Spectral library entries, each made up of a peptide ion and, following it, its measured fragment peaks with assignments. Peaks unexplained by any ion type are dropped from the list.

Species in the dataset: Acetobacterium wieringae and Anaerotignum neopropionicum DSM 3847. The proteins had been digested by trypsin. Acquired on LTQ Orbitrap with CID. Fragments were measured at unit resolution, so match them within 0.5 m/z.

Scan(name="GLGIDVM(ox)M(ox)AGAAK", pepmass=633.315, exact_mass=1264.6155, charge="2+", mz=np.array([925.37, 810.32, 548.21, 711.30, 624.14, 1119.49, 463.25, 313.20, 519.81, 341.20, 227.96, 977.26, 356.14, 831.33]), ab=np.array([100, 61, 41, 27, 25, 14, 12, 9, 9, 6, 6, 5, 5, 4]), annotation=["y9+", "y8+", "y11++", "y7+", "precursor-H2O++", "b12+", "y9++", "a4+", "y10++", "b4+", "b3+", "b10+", "y7++", "b8-H2O+"])
Estimated confidence: firm

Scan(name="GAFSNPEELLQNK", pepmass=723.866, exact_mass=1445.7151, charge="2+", mz=np.array([970.49, 1058.33, 714.76, 1084.59, 1186.39, 502.27, 659.75, 945.38, 389.33, 1171.44, 477.19, 615.46, 261.12, 703.25, 744.51, 832.37, 574.19, 928.38, 815.36, 363.02, 276.10, 971.37]), ab=np.array([100, 16, 15, 14, 14, 11, 11, 10, 10, 10, 10, 8, 5, 5, 5, 5, 4, 4, 4, 3, 2, 2]), annotation=["y8+", "b10+", "precursor-H2O++", "y9+", "b11+", "y4+", "y11++", "b9+", "y3+", "y10+", "b5+", "y5+", "y2+", "b7+", "y6+", "b8+", "b6+", "b9-NH3+", "b8-NH3+", "b4+", "b3+", "y8+ 13C"])
Estimated confidence: firm